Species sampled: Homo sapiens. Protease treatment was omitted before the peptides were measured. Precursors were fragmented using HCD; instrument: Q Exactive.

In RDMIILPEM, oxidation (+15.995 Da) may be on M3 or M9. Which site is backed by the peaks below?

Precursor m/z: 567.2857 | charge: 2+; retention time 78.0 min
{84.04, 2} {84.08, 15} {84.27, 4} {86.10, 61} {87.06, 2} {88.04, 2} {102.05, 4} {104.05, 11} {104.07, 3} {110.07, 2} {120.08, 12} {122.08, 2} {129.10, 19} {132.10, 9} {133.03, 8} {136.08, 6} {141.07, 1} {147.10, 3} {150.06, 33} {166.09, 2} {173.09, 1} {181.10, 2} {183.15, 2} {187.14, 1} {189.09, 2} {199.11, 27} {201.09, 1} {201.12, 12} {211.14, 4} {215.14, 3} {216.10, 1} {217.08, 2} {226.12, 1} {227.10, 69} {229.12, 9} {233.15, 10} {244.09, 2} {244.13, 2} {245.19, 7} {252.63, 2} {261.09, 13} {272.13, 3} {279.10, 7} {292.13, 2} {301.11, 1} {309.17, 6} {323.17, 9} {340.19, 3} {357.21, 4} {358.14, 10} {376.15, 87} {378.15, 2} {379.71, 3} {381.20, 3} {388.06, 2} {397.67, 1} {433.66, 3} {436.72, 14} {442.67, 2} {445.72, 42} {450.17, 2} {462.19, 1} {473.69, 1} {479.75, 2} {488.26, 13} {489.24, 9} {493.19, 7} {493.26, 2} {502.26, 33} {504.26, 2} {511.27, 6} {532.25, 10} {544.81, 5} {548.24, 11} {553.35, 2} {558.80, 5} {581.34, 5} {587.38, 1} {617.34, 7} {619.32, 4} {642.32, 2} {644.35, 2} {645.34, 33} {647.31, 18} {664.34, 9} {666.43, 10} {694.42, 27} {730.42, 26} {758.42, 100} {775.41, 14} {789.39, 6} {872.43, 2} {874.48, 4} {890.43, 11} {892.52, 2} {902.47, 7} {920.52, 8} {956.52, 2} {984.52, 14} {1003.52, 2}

RDM(+15.99)IILPEM, modified at M3. The ions y3 at 376.15, b5 at 645.34 and b6 at 758.42 fit M3 and not M9.

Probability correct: 99%
Assigned peaks:
y1	150.06
y2	279.10
y3	376.15
y4	489.24
b2	272.13
b4	532.25
b5	645.34
b5 2+	323.17
b6	758.42
b6 2+	379.71
b8	984.52
y2-H2O	261.09
y3-H2O	358.14
b5-CH4SO	581.34
b6-CH4SO	694.42
b8-CH4SO	920.52
a4	504.26
a5	617.34
a6	730.42
a8	956.52
int(LPE)	340.19
imm(E-H2O)	84.04
imm(L/I)	86.10
imm(D)	88.04
imm(E)	102.05
imm(M)	104.05